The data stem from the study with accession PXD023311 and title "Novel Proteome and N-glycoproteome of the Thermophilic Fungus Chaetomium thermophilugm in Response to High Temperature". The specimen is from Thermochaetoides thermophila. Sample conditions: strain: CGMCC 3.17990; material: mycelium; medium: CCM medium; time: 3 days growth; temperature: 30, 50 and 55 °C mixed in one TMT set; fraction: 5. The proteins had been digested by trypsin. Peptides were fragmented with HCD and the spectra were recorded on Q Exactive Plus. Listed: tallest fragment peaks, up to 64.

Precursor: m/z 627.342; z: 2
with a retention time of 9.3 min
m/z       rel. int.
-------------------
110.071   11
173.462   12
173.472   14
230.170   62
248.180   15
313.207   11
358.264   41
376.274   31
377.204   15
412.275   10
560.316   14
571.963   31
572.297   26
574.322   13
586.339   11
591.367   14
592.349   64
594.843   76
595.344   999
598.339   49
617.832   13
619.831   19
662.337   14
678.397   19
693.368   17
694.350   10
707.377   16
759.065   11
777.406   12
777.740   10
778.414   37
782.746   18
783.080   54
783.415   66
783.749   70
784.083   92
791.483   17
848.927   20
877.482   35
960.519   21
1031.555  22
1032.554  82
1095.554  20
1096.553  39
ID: [TMT6plex]-M[Oxidation]VADSEK[TMT6plex] (prob. 90%)
Modifications: a TMT 6/10/11-plex tag on the N-terminus, oxidation on M1 and a TMT 6/10/11-plex tag on K7
Chemical formula: C47[13C]8H94N10[15N]2O18S
Matched intensity: 61%
Bonds covered: 5 of 6
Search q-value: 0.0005
Protein: Iron-sulfur cluster biogenesis chaperone, mitochondrial (CTHT_0033740, G0S5V3)
Observed mass: 1252.669 Da
Order not fixed by the main ion series: S5-E6
Marked peaks:
m/z 376.27: y1
m/z 592.35: y3
m/z 707.38: y4
m/z 778.41: y5
m/z 877.48: y6
m/z 377.20: b1
m/z 662.34: b4
m/z 358.26: y1-H2O
m/z 412.28: b2-CH4SO
m/z 598.34: b4-CH4SO
m/z 595.34: precursor-CH4SO++
m/z 230.17: cleaved tag